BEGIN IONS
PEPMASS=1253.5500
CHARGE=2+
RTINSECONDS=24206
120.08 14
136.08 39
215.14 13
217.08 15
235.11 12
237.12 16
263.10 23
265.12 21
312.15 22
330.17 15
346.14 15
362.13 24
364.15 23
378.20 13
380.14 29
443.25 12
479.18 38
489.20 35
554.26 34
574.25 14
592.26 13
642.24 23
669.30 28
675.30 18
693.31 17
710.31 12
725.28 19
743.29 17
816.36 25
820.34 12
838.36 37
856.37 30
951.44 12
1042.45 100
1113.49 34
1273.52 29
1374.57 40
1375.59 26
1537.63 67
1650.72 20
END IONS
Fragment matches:
554.26	y4
669.30	y5 +D
816.36	y6 +F
1042.45	y8 +PE
1113.49	y9 +A
1273.52	y10 +C(+57.02)
1374.57	y11 +T
1537.63	y12 +Y
1650.72	y13 +I
265.12	b2 +YT
380.14	b3 +D
642.24	b5 +FD
743.29	b6 +T
856.37	b7 +L
362.13	b3-H2O
725.28	b6-H2O
838.36	b7-H2O
951.44	b8-H2O
1375.59	b11-H2O
237.12	a2
215.14	internal TL
217.08	internal TD
235.11	internal DF-CO
263.10	internal DF
312.15	internal DTL-H2O
330.17	internal DTL
346.14	internal TDF-H2O
364.15	internal TDF
378.20	internal IYT
443.25	internal DTLI
479.18	internal TDFD
489.20	internal PEFD
120.08	immonium F
136.08	immonium Y
First choice: YTDFDTLIYTC(+57.02)APEFDFMEK
Confidence: 99%
Theoretical neutral mass: 2505.0756 Da; Mass error: +3.9 ppm; Share of listed intensity explained: 91%; Protein match: Probable C-mannosyltransferase DPY19L2 (DPY19L2, Q6NUT2); Position in protein: 467-486; Organism: Homo sapiens; Observed mass: 2505.085 Da

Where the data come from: Sample source (organism): Homo sapiens. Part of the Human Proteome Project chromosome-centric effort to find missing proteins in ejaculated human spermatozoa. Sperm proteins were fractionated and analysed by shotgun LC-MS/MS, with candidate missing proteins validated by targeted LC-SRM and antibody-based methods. Sample details: material: ejaculated spermatozoa. Proteolysis: trypsin. Ions fragmented via HCD.